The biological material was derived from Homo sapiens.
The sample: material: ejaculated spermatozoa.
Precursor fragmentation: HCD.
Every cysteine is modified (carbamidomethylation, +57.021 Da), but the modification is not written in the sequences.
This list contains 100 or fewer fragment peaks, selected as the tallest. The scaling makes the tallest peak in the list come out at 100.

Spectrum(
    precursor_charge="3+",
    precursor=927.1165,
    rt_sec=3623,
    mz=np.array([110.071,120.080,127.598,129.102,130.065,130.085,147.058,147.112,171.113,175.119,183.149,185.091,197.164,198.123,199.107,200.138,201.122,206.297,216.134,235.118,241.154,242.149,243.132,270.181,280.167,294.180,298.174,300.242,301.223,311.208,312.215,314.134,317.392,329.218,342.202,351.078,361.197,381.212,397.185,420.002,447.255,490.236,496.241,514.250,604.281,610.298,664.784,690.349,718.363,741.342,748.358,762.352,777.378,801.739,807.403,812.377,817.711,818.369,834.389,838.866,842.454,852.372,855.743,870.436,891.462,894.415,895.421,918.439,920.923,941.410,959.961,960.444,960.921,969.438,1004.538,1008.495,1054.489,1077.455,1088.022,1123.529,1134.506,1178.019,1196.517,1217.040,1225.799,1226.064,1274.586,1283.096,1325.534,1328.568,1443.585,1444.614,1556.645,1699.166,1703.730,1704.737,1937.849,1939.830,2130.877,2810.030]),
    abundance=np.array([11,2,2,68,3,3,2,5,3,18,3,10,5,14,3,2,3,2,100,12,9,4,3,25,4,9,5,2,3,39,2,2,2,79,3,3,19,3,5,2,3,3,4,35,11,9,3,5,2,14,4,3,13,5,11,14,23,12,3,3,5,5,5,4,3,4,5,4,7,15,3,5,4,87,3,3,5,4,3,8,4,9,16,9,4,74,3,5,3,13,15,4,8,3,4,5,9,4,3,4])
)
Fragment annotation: 175.12 y_1+ | 361.20 y_2+ | 490.24 y_3+ | 604.28 y_4+ | 741.34 y_5+ | 812.38 y_6+ | 941.41 y_7+ | 1054.49 y_8+ | 1328.57 y_10+ | 664.78 y_10++ | 1443.59 y_11+ | 1703.73 y_13+ | 852.37 y_13++ | 920.92 y_14++ | 1937.85 y_15+ | 969.44 y_15++ | 1077.46 y_17++ | 1226.06 y_20++ | 216.13 b_2+ | 329.22 b_3+ | 842.45 b_8+ | 1196.52 y_9-H2O+ | 960.44 y_15-H2O++ | 960.92 y_15-NH3++ | 1217.04 y_20-H2O++ | 198.12 b_2-H2O+ | 199.11 b_2-NH3+ | 311.21 b_3-H2O+ | 301.22 a_3+ | 185.09 int(PS) | 201.12 int(SI) | 235.12 int(PH) | 243.13 int(IE) | 298.17 int(IPS) | 314.13 int(TDP) | 514.25 int(PSITD) | 110.07 Imm-H | 120.08 Imm-F | 1704.74 y_13+ 13C
Putative peptide: SKIPSITDPHFIDNCIEAHNEWR 99%
Mods: only the fixed ones
Molecular formula: C122H183N35O38S
Monoisotopic mass: 2778.3184 Da
Intensity explained: 65%